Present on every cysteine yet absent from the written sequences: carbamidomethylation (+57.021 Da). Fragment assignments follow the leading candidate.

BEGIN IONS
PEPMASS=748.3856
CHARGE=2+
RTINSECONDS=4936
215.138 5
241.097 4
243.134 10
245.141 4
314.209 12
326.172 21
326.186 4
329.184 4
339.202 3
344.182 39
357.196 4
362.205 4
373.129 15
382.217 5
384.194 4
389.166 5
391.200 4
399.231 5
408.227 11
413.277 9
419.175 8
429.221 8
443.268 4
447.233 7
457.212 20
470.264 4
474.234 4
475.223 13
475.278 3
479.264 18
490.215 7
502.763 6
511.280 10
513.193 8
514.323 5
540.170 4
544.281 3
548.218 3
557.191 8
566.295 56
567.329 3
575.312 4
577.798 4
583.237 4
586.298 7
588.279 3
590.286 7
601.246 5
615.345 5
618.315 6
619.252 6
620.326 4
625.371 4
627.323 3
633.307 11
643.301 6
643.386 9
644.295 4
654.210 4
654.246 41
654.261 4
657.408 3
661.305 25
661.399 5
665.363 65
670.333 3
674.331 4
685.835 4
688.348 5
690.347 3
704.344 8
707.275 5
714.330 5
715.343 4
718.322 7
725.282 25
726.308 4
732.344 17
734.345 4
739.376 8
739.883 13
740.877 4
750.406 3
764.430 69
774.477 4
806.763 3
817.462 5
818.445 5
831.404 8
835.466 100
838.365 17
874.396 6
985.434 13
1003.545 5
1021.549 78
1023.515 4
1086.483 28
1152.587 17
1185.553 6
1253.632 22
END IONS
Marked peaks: 408.23 = y3 | 479.26 = y4 | 566.30 = y5 | 665.36 = y6 | 764.43 = y7 | 835.47 = y8 | 1021.55 = y9 | 511.28 = y9^2 | 1152.59 = y10 | 1253.63 = y11 | 627.32 = y11^2 | 243.13 = b2 | 344.18 = b3 | 475.22 = b4 | 661.31 = b5 | 732.34 = b6 | 831.40 = b7 | 391.20 = y3-17 | 817.46 = y8-18 | 818.45 = y8-17 | 1003.55 = y9-18 | 502.76 = y9-17^2 | 618.32 = y11-18^2 | 326.17 = b3-18 | 457.21 = b4-18 | 643.30 = b5-18 | 714.33 = b6-18 | 215.14 = a2 | 633.31 = a5 | 704.34 = a6 | 739.38 = prec-18^2 | 739.88 = prec-17^2 | 389.17 = internal MWA | 419.18 = internal TMW | 490.22 = internal TMWA | 548.22 = internal ETMW
ID: IETMWAVVSAFNK
Conf.: 99%
PTMs: none
Error: +1.7 ppm
Backbone bonds with an ion: 9 of 12
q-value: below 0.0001
Order not shown by the fragments: I1-E2, F11-K13

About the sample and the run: The sample originates from Adineta vaga. Experimental condition: material: whole animal soluble protein extract. The protease here was trypsin. Instrument used: timsTOF Pro.